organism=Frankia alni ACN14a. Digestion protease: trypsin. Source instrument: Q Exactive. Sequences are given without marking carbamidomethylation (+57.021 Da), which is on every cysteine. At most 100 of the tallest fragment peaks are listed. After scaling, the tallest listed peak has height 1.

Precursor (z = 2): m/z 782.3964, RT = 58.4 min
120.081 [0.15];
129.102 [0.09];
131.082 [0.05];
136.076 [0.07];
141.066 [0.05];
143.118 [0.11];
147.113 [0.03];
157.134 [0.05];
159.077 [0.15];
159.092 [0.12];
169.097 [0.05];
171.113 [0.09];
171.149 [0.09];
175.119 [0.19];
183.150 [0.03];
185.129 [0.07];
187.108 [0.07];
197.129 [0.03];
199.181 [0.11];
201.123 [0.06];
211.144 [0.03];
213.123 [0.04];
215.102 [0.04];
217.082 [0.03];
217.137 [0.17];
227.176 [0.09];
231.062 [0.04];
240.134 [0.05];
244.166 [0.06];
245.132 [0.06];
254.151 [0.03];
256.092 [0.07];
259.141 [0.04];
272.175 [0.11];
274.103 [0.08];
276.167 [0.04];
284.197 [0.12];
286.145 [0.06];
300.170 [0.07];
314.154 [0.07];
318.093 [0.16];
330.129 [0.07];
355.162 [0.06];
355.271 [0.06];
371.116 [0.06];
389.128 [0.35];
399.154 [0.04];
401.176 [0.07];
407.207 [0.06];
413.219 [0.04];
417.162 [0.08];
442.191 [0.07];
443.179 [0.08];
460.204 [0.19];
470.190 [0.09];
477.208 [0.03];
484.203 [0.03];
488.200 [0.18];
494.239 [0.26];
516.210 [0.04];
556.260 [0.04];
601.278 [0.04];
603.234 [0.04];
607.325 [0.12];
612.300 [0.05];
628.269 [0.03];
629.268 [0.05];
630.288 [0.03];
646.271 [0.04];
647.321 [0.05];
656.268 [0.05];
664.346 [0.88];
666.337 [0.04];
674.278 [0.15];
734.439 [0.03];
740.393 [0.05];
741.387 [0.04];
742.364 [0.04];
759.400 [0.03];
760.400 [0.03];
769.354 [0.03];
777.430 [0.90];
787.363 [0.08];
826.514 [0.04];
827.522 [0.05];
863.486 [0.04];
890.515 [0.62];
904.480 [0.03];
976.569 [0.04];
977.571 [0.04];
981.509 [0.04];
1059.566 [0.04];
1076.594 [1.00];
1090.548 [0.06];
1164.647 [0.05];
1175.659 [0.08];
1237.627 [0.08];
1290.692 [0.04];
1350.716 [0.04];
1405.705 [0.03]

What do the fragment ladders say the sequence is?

The precursor, m/z 782.3964 with charge state 2+, has neutral mass 1562.778 Da.

y ladder as read from the C-terminus, with water plus a proton (19.018) as the base:
y1 175.119: +156.101 = R
y2 276.167: +101.048 = T
y3 407.207: +131.040 = M
y4 494.239: +87.032 = S
y5 607.325: +113.086 = L/I
y6 664.346: +57.021 = G
y7 777.430: +113.084 = L/I
y8 890.515: +113.085 = L/I
y9 1076.594: +186.079 = W
y10 1175.659: +99.065 = V
y11 1290.692: +115.033 = D
y12 1405.705: +115.013 = D
Delta mass, final y ion to intact peptide (MH+): 158.08 = a gap that may be A + S, or G + T (this step gives no order)

b series, N-terminal end first, starting from the mass of a proton (1.007):
b2 159.077: +158.070 = a gap that may be A + S, or G + T (this step gives no order)
b3 274.103: +115.026 = D
b4 389.128: +115.025 = D
b5 488.200: +99.072 = V
b6 674.278: +186.078 = W
b7 787.363: +113.085 = L/I

Sequence with mass gaps: [158.070 Da]DDVWLLGLSMTR. Leu and Ile weigh the same, so both are written L.

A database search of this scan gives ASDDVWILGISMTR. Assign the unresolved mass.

158.070 Da is AS, whose residues add up to 158.069.
Its calculated mass is 1562.776 Da, and the precursor gives 1562.778.

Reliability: confident, 99%
Explained peaks:
- y9, 1076.594
- y7, 777.430
- y6, 664.346
- y8, 890.515
- b4, 389.128
- y4, 494.239
- y1, 175.119
- a5, 460.204
- b5, 488.200
- int. SDD, 318.093
- b6, 674.278
- b2, 159.077
- int. ILG, 284.197
- y5, 607.325
- imm. W, 159.092
- int. LG-CO, 143.118
- int. WI-CO, 272.175
- int. IL-CO, 199.181
- int. IL, 227.176
- b5-H2O, 470.190
- int. LG, 171.113
- y10, 1175.659
- b3, 274.103
- int. SDDV, 417.162
- b7, 787.363
- int. DV-CO, 187.108
- b3-H2O, 256.092
- int. WI, 300.170
- int. DDV, 330.129
- y3, 407.207
- int. IS, 201.123
- b6-H2O, 656.268
- y6-NH3, 647.321
- b2-H2O, 141.066
- a2, 131.082
- y2-NH3, 259.141
- int. DD, 231.062
- y11, 1290.692
- int. DV, 215.102
- y9-NH3, 1059.566
- y2, 276.167
- int. DDVW, 516.210
- y7-NH3, 760.400
- y12, 1405.705
- b7-H2O, 769.354